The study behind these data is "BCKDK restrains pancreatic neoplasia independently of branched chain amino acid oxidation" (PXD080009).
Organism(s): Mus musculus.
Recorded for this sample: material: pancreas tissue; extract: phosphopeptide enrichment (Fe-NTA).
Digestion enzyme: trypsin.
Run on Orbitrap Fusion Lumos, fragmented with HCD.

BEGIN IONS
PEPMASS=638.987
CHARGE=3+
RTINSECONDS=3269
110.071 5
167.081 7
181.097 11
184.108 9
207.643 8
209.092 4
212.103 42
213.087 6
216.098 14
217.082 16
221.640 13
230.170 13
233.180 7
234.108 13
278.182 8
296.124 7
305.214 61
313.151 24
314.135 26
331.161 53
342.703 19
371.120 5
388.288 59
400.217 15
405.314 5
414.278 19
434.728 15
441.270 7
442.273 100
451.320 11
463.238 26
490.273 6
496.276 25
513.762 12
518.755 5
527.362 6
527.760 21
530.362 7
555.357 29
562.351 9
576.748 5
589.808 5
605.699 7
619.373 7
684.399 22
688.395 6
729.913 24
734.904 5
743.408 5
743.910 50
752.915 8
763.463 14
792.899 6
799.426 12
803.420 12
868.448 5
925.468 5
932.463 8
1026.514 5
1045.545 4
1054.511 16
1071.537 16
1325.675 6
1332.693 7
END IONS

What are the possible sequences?
(tmtpro)-HIEDS(ph)GEK(tmtpro)PNT
Assignment confidence: 0.99
Alternative assignments: none close

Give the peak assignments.
442.273 = b1, 305.214 = tag ion, 331.161 = y3, 743.910 = b8-H3PO4++, 212.103 = int. PN, 555.357 = b2, 314.135 = y3-NH3, 463.238 = b6-H3PO4++, 313.151 = y3-H2O, 684.399 = b3, 527.760 = b7-H3PO4++, 342.703 = b3++, 414.278 = a1, 217.082 = y2-NH3, 1054.511 = b7-H3PO4, 434.728 = b5-H3PO4++, 400.217 = b4++, 216.098 = y2-H2O, 763.463 = y4, 221.640 = b1++, 234.108 = y2, 799.426 = b4, 562.351 = int. EK(tmtpro), 184.108 = int. PN-CO, 278.182 = b2++, 619.373 = int. GEK(tmtpro), 530.362 = int. K(tmtpro)P, 792.899 = b8++, 527.362 = a2, 868.448 = b5-H3PO4, 110.071 = immonium H, 925.468 = b6-H3PO4, 576.748 = b7++

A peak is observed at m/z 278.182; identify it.
At m/z 278.182: b2++, corresponding to the first 2 residues (HI), charge 2+.